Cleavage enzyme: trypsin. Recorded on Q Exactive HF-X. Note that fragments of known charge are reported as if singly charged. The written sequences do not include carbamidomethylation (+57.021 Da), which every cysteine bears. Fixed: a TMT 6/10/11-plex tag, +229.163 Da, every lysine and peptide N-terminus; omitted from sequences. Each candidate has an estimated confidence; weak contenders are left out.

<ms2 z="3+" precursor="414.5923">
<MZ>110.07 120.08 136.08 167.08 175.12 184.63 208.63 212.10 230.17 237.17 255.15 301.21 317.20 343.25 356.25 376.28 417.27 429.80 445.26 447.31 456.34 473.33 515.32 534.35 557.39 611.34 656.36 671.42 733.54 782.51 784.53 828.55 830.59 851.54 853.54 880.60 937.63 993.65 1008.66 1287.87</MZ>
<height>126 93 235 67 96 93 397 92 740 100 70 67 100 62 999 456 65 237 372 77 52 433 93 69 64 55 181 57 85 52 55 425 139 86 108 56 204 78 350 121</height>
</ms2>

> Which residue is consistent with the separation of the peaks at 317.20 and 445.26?
The spacing comes out at 128.06. That corresponds to glutamine (Q), residue mass 128.06.

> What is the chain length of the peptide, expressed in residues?
The peptide is 7 residues long.

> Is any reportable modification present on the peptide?
The answer is no.

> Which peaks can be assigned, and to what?
230.17 (intact tag), 376.28 (y1), 473.33 (y2), 445.26 (b2), 656.36 (b4), 237.17 (y2^2+), 317.20 (b1), 417.27 (a2)

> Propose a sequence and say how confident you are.
SQPNIPK
Match probability: 95%

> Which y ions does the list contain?
y1 and y2.

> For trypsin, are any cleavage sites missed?
No.